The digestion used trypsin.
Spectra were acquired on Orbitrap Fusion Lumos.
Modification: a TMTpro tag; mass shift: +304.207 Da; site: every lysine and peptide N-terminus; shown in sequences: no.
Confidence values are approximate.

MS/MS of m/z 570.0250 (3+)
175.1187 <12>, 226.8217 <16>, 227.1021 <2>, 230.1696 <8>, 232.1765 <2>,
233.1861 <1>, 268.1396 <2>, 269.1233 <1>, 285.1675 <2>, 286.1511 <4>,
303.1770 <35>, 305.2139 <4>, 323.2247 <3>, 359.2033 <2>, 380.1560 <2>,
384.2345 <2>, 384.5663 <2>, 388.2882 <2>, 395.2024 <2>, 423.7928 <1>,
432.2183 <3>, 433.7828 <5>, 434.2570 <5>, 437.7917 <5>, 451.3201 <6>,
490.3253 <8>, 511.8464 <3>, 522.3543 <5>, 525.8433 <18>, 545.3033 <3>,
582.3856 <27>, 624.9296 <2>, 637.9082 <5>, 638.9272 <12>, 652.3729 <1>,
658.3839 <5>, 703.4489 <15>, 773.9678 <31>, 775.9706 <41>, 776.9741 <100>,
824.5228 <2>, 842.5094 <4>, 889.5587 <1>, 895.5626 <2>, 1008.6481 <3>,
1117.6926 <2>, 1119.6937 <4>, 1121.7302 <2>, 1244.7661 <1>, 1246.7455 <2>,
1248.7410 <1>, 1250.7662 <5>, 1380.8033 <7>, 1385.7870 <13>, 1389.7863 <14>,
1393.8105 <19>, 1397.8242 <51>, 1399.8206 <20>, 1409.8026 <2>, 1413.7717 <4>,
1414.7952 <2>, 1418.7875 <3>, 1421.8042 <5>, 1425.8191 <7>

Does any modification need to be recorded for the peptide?
Nope.

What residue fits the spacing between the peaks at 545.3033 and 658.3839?
Difference 113.0806, in line with leucine or isoleucine (L/I) (residue mass 113.0841).

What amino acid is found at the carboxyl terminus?
Arginine [R].

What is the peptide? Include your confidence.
{"EKLALLEQR": "99%"}

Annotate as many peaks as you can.
175.1187: y(1)
303.1770: y(2)
432.2183: y(3)
545.3033: y(4)
658.3839: y(5)
842.5094: y(7)
637.9082: y(8) 2+
434.2570: b(1)
433.7828: b(2) 2+
490.3253: b(3) 2+
525.8433: b(4) 2+
582.3856: b(5) 2+
638.9272: b(6) 2+
703.4489: b(7) 2+
285.1675: y(2)-H2O
286.1511: y(2)-NH3
305.2139: cleaved tag